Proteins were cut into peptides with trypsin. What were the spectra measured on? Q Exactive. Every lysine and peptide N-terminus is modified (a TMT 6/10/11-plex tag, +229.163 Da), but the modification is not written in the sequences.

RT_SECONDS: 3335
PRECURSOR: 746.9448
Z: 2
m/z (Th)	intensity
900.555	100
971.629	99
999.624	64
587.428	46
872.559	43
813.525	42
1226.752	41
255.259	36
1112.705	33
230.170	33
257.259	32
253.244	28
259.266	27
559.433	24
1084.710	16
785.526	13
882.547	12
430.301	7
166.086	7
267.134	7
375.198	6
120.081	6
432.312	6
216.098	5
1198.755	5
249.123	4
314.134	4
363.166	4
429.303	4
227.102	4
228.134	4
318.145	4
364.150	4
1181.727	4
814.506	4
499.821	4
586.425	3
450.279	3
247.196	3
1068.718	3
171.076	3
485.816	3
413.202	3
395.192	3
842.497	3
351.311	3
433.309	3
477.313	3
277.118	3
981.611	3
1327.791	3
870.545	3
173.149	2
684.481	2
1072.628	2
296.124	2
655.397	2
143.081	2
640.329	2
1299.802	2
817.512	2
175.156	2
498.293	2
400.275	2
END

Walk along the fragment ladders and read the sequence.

Precursor: m/z 746.9448; charge: 2+; neutral mass: 1491.875 Da.

In the b series, reading runs from the N-terminus and begins at a proton (1.007):
b1 587.428: +586.421 = K(+229.16) with the terminal +229.16
b2 684.481: +97.053 = P
b3 813.525: +129.044 = E
b4 900.555: +87.030 = S
b5 999.624: +99.069 = V
b6 1112.705: +113.081 = L/I
b7 1226.752: +114.047 = N
b8 1327.791: +101.039 = T
Last b ion to whole peptide (MH+, less water): 147.08 = F

The matching sequence is KPESVLNTF, which has a calculated mass of 1491.870 Da. The ladders do not distinguish L from I.

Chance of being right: 0.99
Peak assignments: imm. F 120.08; y1+ 166.09; NT internal 216.10; PE internal 227.10; LN internal 228.13; cleaved tag 230.17; y2-H2O+ 249.12; y2+ 267.13; PES-H2O internal 296.12; PES internal 314.13; y3-H2O+ 363.17; y3-NH3+ 364.15; PESV internal 413.20; a1+ 559.43; b1+ 587.43; PESVLN internal 640.33; b8-H2O++ 655.40; b2+ 684.48; a3+ 785.53; b3+ 813.53; a4+ 872.56; b4-H2O+ 882.55; b4+ 900.56; a5+ 971.63; b5-H2O+ 981.61; b5+ 999.62; a6+ 1084.71; b6+ 1112.71; a7+ 1198.76; b7+ 1226.75; a8+ 1299.80; b8+ 1327.79